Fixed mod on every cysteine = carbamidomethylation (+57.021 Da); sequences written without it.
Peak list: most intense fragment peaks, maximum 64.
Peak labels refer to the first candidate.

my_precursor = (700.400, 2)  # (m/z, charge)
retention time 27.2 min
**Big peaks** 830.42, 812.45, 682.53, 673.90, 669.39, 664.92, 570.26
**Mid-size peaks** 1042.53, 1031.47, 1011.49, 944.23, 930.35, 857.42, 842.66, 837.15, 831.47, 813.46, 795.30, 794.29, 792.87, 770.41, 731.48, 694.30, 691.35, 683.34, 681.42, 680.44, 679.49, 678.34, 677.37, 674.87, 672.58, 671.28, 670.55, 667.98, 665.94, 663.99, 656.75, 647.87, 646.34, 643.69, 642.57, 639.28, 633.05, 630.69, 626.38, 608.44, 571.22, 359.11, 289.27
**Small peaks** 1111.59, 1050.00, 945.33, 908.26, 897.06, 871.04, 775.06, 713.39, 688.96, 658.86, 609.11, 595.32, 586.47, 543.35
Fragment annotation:
289.27  y2
570.26  y5
669.39  y6
770.41  y7
857.42  y8
1031.47  y10
608.44  y12^2
543.35  b6
731.48  b8
830.42  b9
1111.59  b12
713.39  b8-H2O
812.45  b9-H2O
691.35  precursor-H2O^2
571.22  y5 iso1
670.55  y6 iso1
813.46  b9-H2O iso1
831.47  b9 iso1
Leading candidate: IAIASSSTVPAINR
Certainty: secure, 99%
Modified residues: none; Theoretical neutral mass: 1398.7831 Da; Matched intensity: 41%; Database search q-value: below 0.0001; Species: Eubacterium limosum; Observed mass: 1398.785 Da

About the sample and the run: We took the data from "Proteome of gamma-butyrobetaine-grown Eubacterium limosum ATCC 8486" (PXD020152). Taxon: Eubacterium limosum. The sample: strain: ATCC 8486; genome: CP019962.1; material: cells; treatment: gamma-butyrobetaine as growth substrate; dose: 50 mM; medium: defined anaerobic low salt medium. The sample was digested using trypsin. MS/MS acquired on Orbitrap Fusion. Fragment tolerance: 0.5 m/z.